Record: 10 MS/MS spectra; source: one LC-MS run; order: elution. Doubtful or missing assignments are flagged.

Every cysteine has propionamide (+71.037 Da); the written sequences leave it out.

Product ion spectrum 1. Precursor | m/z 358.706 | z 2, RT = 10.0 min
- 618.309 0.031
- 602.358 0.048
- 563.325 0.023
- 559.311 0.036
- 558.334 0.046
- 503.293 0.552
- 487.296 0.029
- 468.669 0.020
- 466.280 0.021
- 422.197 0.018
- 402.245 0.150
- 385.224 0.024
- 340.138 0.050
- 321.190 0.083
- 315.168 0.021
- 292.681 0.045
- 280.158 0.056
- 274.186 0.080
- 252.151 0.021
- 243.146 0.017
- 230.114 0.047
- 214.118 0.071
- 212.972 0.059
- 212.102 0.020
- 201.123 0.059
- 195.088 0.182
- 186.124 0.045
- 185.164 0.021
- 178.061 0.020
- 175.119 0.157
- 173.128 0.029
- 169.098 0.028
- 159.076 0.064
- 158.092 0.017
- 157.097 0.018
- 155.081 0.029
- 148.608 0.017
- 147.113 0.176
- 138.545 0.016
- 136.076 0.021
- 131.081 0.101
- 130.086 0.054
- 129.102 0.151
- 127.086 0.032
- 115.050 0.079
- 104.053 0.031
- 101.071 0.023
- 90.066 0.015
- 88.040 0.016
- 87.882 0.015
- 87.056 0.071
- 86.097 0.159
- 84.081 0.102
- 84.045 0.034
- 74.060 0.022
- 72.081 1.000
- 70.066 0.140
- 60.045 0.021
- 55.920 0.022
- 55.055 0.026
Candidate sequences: unknown

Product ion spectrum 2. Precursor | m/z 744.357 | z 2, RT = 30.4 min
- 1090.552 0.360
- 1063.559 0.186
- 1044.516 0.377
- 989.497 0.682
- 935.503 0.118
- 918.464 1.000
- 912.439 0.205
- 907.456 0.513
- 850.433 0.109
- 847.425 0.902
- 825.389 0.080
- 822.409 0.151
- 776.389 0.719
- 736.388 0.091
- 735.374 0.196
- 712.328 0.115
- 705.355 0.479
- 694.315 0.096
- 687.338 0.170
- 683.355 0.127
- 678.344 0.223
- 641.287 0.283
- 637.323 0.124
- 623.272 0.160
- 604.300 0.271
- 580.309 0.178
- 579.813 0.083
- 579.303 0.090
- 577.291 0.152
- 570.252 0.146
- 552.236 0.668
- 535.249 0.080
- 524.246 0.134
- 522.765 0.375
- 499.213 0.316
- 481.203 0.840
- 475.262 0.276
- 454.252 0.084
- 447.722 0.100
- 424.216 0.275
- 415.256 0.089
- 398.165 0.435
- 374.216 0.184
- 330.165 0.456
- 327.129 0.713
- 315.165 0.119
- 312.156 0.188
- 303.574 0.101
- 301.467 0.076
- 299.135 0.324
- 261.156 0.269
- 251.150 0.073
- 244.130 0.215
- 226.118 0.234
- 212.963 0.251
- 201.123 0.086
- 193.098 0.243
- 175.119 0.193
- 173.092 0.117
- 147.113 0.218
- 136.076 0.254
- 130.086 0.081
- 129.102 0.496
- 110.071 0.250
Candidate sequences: no reliable match
Several fragments fit a peptide of similar m/z: LTDIHGNALQYNK/2 at m/z 743.89, with y1 147.113 | y2 261.156 | b3 330.165 | y3 424.216 | b5 580.309 | b8 822.409 | y9 1044.516 | b10 1063.559

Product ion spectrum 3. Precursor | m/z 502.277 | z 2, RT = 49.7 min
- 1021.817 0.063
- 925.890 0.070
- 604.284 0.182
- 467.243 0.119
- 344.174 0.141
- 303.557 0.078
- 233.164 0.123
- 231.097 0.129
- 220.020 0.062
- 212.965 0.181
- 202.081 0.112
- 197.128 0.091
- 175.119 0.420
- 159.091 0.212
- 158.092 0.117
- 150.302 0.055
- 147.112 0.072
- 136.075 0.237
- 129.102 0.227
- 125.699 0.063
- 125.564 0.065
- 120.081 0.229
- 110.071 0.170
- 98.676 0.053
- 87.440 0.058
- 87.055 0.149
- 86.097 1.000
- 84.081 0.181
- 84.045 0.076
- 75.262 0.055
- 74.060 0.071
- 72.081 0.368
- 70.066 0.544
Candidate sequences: not identified

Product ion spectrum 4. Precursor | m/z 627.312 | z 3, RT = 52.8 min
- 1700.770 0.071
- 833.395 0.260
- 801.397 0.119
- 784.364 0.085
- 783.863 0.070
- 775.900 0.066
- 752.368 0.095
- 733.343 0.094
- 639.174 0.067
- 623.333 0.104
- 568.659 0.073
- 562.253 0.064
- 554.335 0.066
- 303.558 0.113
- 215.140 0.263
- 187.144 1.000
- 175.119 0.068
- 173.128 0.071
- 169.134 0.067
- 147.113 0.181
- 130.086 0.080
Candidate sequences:
1. TIVTNEYM(ox)KDDFFIK (90%)
Formula: C86H130N18O27S | Cleavages seen: 5 of 14 | Stretches of unproven order: T1-I2, N5-D11, F12-I14
Fragment matches: a2 187.144 | b2 215.140 | y13^2 833.395 | y1 147.113 | y13-CH4SO^2 801.397 | y11^2 733.343 | y12^2 M+1 784.364 | y1-NH3 130.086 | y12^2 783.863 | y4 554.335

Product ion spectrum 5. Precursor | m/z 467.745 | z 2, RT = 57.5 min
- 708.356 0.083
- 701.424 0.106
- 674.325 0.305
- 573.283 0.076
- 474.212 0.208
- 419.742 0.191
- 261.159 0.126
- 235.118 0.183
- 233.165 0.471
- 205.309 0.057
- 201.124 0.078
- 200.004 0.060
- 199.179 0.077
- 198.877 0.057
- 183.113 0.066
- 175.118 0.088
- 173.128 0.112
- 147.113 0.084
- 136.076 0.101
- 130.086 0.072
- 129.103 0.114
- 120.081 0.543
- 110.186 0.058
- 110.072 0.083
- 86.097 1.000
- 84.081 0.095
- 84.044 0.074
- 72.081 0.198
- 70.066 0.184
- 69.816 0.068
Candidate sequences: unknown

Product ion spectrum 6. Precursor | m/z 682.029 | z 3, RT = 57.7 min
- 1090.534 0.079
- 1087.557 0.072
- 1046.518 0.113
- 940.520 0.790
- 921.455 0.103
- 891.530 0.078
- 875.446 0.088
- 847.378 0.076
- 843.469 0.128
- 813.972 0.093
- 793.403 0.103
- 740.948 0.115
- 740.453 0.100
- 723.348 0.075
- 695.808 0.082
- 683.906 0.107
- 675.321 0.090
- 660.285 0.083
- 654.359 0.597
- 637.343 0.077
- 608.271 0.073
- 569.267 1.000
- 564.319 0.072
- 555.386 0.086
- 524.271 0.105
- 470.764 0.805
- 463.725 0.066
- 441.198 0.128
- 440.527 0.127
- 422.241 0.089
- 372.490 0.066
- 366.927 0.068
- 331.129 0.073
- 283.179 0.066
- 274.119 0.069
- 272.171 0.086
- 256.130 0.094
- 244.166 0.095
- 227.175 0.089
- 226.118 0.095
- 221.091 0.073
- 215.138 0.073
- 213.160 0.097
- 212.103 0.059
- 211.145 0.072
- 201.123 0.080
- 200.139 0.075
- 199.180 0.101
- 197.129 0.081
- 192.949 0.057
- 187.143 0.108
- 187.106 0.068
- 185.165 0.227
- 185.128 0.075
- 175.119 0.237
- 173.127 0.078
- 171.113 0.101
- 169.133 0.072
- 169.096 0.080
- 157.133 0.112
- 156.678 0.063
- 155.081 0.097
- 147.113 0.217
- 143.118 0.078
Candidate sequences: not identified

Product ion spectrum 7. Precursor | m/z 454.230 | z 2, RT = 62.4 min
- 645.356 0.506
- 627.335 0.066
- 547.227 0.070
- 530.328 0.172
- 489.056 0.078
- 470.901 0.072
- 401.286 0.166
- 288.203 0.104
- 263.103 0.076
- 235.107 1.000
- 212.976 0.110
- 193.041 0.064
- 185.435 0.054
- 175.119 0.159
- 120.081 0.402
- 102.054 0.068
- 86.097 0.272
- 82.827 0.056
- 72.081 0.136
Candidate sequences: unidentified

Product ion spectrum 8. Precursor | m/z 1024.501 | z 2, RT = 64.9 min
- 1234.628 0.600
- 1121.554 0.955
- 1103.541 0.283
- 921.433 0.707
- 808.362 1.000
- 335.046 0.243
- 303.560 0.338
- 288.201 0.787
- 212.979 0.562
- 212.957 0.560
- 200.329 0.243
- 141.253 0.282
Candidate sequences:
1. GELGAEEQLSLISGCSDLR (90%)
Formula: C84H142N24O33S | Cleavages seen: 5 of 18 | Stretches of unproven order: G1-Q8, S10-L11, S13-D17, L18-R19
Fragment matches: y7 808.362 | y10 1121.554 | y2 288.201 | y8 921.433 | y11 1234.628 | y10-H2O 1103.541

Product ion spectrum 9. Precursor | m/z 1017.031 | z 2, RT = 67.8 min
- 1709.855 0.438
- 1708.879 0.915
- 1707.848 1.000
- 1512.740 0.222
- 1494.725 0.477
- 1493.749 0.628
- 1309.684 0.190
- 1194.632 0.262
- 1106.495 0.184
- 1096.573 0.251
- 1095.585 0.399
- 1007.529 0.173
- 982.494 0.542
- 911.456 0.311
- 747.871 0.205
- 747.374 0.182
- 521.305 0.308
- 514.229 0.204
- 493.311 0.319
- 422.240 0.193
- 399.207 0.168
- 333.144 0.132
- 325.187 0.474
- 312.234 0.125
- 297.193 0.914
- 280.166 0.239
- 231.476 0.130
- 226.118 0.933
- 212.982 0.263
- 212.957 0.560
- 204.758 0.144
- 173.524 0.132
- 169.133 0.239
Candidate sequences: unknown

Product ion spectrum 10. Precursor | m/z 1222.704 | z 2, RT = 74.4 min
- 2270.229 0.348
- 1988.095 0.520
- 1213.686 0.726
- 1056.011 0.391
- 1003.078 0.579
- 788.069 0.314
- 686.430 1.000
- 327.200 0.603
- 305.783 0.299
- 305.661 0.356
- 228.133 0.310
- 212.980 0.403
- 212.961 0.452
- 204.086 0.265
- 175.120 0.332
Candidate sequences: no reliable match

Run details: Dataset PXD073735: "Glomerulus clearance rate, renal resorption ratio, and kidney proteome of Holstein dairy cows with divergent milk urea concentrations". Taxonomy: Bos taurus. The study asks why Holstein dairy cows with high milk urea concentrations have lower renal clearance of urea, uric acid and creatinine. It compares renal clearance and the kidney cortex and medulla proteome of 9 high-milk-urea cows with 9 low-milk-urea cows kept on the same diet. Sample details: strain: German Holstein; material: kidney cortex and medulla; medium: total mixed ration, 15% crude protein. For digestion, trypsin was used. Spectra were acquired on Q Exactive HF.